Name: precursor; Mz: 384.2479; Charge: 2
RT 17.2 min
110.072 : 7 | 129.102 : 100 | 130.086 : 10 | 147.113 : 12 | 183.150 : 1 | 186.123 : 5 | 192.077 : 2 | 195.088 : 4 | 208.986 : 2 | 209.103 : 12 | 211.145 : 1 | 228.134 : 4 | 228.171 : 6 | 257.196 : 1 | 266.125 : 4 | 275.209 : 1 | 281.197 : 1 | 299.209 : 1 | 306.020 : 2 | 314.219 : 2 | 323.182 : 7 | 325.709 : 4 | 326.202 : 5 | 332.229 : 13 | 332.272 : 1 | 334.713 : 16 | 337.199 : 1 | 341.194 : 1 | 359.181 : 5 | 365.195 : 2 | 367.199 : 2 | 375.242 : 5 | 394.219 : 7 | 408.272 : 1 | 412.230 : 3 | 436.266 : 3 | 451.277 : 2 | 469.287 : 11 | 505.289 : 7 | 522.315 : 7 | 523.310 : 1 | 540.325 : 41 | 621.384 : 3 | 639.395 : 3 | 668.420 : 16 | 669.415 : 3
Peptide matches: {"VKAHGKK": 0.99}
Chemical formula: C34H62N12O8
Explained intensity: 86%
Neutral mass: 766.481 Da
Residues whose order the peaks leave open: none
Marked peaks: y1-18 129.102; y5 540.325; y6^2 334.713; y6 668.420; y3 332.229; y1 147.113; int(AH) 209.103; y4 469.287; y1-17 130.086; imm. H 110.072; int(KAHG) 394.219; int(HGK) 323.182; b2 228.171; int(GK) 186.123; y6-17^2 326.202; prec-18^2 375.242; int(AHG) 266.125; int(HG) 195.088; b6 621.384; b4 436.266; y4-18 451.277; y3-18 314.219; y2 275.209; a4 408.272; int(KAH) 337.199; b3 299.209; b2-17 211.145; b3-18 281.197; y2-18 257.196

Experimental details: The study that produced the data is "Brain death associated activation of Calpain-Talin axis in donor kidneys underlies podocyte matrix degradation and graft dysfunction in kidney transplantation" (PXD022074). The analysed material came from Homo sapiens. Recorded for this sample: run type: fraction series; material: kidney cortex biopsy, pooled; fraction: gel slice 22. Digested with trypsin. The spectra were recorded on Q Exactive HF.